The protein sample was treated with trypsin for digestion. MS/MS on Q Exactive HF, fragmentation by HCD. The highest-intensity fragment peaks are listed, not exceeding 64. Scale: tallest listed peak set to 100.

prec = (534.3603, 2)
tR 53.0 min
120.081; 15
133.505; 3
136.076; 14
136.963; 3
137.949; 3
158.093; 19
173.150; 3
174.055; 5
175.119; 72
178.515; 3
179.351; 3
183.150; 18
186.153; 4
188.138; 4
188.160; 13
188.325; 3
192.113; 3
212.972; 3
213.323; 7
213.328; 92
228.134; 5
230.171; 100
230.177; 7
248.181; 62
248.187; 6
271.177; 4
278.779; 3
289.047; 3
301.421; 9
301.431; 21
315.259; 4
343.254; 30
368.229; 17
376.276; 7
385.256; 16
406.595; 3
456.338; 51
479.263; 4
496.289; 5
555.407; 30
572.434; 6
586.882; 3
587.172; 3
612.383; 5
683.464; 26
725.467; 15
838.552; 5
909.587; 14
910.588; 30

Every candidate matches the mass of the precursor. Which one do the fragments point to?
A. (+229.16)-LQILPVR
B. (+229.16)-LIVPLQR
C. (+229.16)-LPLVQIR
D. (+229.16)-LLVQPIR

D; (+229.16)-LLVQPIR.

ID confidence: good, 95%
Fragment ions:
- 158.093: y1-NH3
- 175.119: y1
- 230.171: cleaved tag
- 271.177: y2-NH3
- 315.259: a1
- 343.254: b1
- 368.229: y3-NH3
- 385.256: y3
- 456.338: b2
- 496.289: y4-NH3
- 555.407: b3
- 612.383: y5
- 683.464: b4
- 725.467: y6